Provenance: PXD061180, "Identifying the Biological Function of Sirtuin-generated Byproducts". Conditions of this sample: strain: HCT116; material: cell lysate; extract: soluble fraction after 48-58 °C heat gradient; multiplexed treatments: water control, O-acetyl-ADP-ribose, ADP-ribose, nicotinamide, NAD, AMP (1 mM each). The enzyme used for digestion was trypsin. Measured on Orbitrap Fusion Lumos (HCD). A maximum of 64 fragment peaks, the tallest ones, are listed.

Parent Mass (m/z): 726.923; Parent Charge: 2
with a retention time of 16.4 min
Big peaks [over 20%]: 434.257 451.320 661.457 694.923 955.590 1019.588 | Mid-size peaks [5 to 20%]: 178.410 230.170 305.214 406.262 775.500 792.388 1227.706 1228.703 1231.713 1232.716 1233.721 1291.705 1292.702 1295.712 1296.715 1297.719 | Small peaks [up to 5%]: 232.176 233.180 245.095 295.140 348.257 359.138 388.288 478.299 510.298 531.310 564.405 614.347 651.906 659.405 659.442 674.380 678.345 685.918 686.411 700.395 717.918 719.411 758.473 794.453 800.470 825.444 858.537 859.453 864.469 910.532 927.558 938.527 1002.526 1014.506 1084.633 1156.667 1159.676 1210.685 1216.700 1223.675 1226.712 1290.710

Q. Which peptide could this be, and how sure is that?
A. (tmtpro)-EPM(ox)NPIK(tmtpro)
ID confidence: 99%
Also possible: none

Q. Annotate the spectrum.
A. prec-CH4SO++ (694.923) | b1+ (434.257) | y6-CH4SO+ (955.590) | y3+ (661.457) | y6+ (1019.588) | y1+ (451.320) | y4+ (775.500) | a1+ (406.262) | b4+ (792.388) | cleaved tag (305.214) | y6++ (510.298) | b6-CH4SO+ (938.527) | b6+ (1002.526) | PM(ox)N internal (359.138) | b3-CH4SO+ (614.347) | prec-H2O++ (717.918) | y6-CH4SO++ (478.299) | y2+ (564.405) | b3+ (678.345) | y5-CH4SO+ (858.537) | y4-NH3+ (758.473) | b2+ (531.310) | b5-CH4SO+ (825.444)

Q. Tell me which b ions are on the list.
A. b1, b2, b3, b4 and b6.

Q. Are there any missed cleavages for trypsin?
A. Missed sites: 0.

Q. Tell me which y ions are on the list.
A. y1, y2, y3, y4 and y6.